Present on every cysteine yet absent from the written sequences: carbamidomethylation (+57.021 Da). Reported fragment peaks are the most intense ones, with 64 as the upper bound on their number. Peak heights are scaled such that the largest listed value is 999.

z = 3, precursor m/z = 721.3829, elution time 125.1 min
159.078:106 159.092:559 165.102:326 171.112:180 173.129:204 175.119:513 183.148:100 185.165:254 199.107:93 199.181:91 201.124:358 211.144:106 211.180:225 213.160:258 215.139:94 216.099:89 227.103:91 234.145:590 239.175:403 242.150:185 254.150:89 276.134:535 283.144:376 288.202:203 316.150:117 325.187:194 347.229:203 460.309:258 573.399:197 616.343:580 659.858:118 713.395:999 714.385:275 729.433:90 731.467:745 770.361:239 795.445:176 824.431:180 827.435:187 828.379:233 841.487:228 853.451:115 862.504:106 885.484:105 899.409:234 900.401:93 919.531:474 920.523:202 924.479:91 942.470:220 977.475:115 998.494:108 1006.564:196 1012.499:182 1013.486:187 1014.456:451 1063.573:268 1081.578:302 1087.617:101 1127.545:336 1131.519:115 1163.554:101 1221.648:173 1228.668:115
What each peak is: 234.145 -> y2 | 347.229 -> y3 | 460.309 -> y4 | 573.399 -> y5 | 731.467 -> y7 | 862.504 -> y8 | 919.531 -> y9 | 1006.564 -> y10 | 1063.573 -> y11 | 1221.648 -> y13 | 276.134 -> b2 | 827.435 -> b7 | 998.494 -> b10 | 216.099 -> GGT internal
Call: FQLTHSLGGGTGSGMGTLLISK
P(correct): 0.99
Close rivals: none
Mods: none | Elemental formula: C94H156N26O30S | Calculated mass: 2161.1201 Da | Intensity explained: 27% | Bonds covered: 13 of 21 | Measured neutral mass: 2161.127 Da | Residues the ladder does not order: F1-Q2, L3-L7, G16-T17, S21-K22

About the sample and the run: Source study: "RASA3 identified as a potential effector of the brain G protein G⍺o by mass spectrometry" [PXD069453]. Species sampled: Mus musculus. The sample: material: whole brain lysate immunoprecipitate; treatment: anti-Gαo IP, GDP; dose: 100 µM nucleotide; extract: gel plug in-gel tryptic digest. For digestion, trypsin was used. Acquisition was done on Q Exactive Plus.